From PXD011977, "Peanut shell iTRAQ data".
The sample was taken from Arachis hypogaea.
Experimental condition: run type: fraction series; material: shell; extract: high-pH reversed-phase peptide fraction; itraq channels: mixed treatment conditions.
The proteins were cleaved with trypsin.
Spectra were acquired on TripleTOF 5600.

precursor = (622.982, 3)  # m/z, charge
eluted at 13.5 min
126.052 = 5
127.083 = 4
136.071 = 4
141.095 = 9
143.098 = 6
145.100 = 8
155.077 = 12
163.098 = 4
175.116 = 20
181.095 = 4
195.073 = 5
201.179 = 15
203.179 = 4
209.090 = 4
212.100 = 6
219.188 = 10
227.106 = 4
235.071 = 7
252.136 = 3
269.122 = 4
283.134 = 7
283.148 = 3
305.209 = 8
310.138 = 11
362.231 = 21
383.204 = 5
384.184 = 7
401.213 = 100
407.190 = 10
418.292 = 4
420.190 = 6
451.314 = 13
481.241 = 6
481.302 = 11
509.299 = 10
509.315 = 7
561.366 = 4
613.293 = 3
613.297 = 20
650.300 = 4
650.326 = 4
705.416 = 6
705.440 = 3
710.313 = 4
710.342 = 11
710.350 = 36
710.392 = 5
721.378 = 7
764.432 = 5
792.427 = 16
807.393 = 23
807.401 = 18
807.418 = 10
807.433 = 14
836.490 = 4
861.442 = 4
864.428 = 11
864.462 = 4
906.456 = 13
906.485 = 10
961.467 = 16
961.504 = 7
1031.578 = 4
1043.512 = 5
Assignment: [+304.2054]-GFDPANPGPPPDPER, probability 99%
Calculated monoisotopic mass: 1865.9215 Da
Explained intensity: 57%
Bond coverage: 11 of 14
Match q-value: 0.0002
Precursor neutral mass: 1865.924 Da
Residues the ladder does not order: D3-P4, P11-D12, P13-E14
Peak identities: y3 = 401.213; y6 = 710.350; b1 = 362.231; y1 = 175.116; y12-H2O++ = 613.297; y7 = 807.401; y9 = 961.467; b5 = 792.427; b6 = 906.456; internal PPD = 310.138; y8 = 864.428; a2 = 481.302; internal PPPD = 407.190; b2 = 509.299; intact tag = 305.209; b4 = 721.378; y3-NH3 = 384.184; y9++ = 481.241; internal NP = 212.100; b8-NH3 = 1043.512; y3-H2O = 383.204; internal NPG = 269.122; y5 = 613.293